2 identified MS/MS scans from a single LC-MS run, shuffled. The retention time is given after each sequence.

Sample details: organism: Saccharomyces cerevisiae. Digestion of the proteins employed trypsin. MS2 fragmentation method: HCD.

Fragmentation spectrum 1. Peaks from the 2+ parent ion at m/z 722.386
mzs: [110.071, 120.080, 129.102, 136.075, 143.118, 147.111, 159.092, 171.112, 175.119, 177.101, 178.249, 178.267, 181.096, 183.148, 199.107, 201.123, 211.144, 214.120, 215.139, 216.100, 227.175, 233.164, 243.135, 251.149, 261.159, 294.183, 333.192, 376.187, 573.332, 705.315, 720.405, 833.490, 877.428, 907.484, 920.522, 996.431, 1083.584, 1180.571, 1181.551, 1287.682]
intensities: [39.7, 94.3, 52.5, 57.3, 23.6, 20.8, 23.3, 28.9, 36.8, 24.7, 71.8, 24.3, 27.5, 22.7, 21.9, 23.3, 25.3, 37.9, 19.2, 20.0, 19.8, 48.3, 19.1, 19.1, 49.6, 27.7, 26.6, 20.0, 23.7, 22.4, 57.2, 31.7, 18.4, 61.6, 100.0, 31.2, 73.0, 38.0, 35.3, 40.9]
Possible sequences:
1. GVGFYSLFLVADR 99%
Marked peaks:
mz,ion
920.522,y8
120.080,immonium F
1083.584,b10
136.075,immonium Y
720.405,y6
129.102,a2
261.159,int LF
233.164,int LF-28
1287.682,y11
214.120,b3
175.119,y1
833.490,y7
171.112,int VA
573.332,y5
143.118,int VA-28
201.123,int SL
Recorded at 108.9 min

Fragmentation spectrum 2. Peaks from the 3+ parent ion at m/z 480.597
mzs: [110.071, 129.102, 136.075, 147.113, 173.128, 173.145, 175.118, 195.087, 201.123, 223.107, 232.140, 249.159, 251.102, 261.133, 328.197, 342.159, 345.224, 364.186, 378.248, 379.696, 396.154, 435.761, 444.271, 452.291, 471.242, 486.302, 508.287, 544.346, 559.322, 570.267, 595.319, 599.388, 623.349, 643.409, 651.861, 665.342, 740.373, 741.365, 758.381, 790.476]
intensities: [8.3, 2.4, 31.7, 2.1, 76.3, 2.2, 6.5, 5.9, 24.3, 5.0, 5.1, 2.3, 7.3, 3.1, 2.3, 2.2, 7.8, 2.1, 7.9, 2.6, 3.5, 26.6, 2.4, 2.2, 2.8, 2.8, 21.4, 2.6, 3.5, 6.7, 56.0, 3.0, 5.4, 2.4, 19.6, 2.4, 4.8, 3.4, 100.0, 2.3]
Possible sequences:
1. HGFLDDRLPLTR 99%
Marked peaks:
mz,ion
435.761,y7^2
651.861,y11^2
110.071,immonium H
378.248,y6^2
570.267,b5
175.118,y1
195.087,b2
623.349,y10^2
599.388,y5
486.302,y4
342.159,b3
Recorded at 80.4 min